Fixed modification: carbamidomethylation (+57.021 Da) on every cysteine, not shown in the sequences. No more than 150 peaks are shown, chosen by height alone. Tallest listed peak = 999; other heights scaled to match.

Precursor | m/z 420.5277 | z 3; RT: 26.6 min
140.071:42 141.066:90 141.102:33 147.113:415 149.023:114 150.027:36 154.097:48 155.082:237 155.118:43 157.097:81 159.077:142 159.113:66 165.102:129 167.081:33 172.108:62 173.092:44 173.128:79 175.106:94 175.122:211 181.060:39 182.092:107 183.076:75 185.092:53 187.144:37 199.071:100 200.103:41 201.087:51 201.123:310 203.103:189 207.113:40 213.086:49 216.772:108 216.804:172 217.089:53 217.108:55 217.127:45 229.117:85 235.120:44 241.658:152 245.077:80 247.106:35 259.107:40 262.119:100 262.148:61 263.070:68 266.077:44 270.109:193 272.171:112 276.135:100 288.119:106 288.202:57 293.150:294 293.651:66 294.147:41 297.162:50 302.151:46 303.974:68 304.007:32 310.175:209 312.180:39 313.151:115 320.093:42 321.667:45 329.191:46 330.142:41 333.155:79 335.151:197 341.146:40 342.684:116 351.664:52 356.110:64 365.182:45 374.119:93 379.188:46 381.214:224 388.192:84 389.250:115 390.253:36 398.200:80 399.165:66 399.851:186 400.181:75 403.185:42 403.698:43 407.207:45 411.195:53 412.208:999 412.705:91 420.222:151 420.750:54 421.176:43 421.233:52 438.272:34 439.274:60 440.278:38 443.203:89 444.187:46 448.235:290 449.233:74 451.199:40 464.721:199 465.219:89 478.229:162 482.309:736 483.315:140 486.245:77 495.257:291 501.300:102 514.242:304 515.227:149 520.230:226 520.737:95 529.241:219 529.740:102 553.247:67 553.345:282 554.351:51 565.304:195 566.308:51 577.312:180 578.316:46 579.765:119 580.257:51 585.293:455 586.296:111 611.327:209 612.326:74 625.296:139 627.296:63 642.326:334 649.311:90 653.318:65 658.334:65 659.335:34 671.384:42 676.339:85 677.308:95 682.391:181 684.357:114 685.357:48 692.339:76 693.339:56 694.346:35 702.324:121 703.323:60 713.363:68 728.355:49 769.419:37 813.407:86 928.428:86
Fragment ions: 175.122 y1 +R, 335.151 y2 +C, 448.235 y3 +I, 585.293 y4 +H, 293.150 y4++, 684.357 y5 +V, 342.684 y5++, 813.407 y6 +E, 407.207 y6++, 928.428 y7 +D, 464.721 y7++, 529.241 y8++ +E, 579.765 y9++ +T, 203.103 b2 +TT, 398.200 y6-H2O++, 520.230 y8-H2O++, 185.092 b2-H2O, 175.106 a2, 356.110 int(EDE-H2O), 374.119 int(EDE), 293.651 y4++ M+1, 465.219 y7++ M+1, 529.740 y8++ M+1, 586.296 y4 M+1, 685.357 y5 M+1
Rank 1: TTEDEVHICR (confident)
Formula: C50H82N16O20S
Calculated mass: 1258.5612 Da
Explained intensity: 22%
From protein: Low-density lipoprotein receptor (LDLR, P01131)
Position in protein: 816-825
Residues whose order the peaks leave open: none

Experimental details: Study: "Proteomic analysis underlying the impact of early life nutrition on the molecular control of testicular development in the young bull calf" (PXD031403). The sample was taken from Bos taurus. Testis tissue homogenized, digested with PreOmics iST kit; label-free DDA on Q Exactive HF-X with M-Class UPLC, C18 column, 85 min gradient. Conditions of this sample: material: testes parenchyma. The peptides result from digestion with trypsin. Fragmentation type: HCD.